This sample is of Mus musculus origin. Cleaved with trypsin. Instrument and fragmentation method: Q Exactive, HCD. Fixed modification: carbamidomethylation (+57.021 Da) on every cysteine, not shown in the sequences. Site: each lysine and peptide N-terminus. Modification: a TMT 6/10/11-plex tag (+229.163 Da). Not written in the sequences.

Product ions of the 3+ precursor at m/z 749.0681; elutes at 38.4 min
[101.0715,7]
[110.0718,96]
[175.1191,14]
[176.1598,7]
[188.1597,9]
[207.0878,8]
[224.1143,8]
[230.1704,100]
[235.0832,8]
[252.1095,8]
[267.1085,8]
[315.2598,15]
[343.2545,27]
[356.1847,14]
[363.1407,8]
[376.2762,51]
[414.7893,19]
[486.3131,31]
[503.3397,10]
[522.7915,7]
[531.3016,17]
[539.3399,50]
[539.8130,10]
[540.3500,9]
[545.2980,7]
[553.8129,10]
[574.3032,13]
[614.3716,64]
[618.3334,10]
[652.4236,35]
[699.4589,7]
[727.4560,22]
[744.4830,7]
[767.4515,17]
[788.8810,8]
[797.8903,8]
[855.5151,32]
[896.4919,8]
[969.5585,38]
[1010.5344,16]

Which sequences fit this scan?
1. IE(+14.02)QLQNHENEDIYK, probability 90%

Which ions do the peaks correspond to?
376.2762 -> y1 | 539.3399 -> y2 | 652.4236 -> y3 | 767.4515 -> y4 | 896.4919 -> y5 | 1010.5344 -> y6 | 343.2545 -> b1 | 486.3131 -> b2 | 614.3716 -> b3 | 727.4560 -> b4 | 855.5151 -> b5 | 969.5585 -> b6 | 553.8129 -> b7²⁺ | 618.3334 -> b8²⁺ | 545.2980 -> b7-NH3²⁺ | 788.8810 -> b11-NH3²⁺ | 315.2598 -> a1 | 699.4589 -> a4 | 224.1143 -> int. NH-CO | 252.1095 -> int. NH | 267.1085 -> int. HE | 101.0715 -> Imm-Q | 110.0718 -> Imm-H | 230.1704 -> cleaved tag